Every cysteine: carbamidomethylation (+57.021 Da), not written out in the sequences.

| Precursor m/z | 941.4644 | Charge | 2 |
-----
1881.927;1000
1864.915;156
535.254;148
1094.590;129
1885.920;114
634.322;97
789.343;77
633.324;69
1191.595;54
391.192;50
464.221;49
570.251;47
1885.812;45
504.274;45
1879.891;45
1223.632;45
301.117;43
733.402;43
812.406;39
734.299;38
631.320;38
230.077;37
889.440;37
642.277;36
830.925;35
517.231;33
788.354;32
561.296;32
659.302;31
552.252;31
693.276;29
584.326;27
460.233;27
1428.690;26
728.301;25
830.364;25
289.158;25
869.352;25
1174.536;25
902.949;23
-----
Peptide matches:
1) SSINDAAEFK[+86.0368]VVADAMK | 0.40
Precursor neutral mass: 1880.914 Da
Peak assignments: 301.117 [int NDA], 464.221 [y4], 517.231 [b5], 535.254 [y5], 570.251 [b6-H2O], 634.322 [y6], 642.277 [b7-NH3], 659.302 [b7], 733.402 [y7], 788.354 [b8], 889.440 [y16-NH3++], 1094.590 [y9], 1223.632 [y10], 1881.927 [p]

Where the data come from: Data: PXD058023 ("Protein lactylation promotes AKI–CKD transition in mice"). The material is from Mus musculus. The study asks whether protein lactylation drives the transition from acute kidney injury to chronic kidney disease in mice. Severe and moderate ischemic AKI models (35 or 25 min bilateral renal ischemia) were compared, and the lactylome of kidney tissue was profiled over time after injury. Conditions of this sample: material: kidney. Protein cleavage by trypsin. Tandem mass spectra were obtained on timsTOF Pro. Processing: isotope clusters collapsed and converted to charge 1; other peaks left as measured.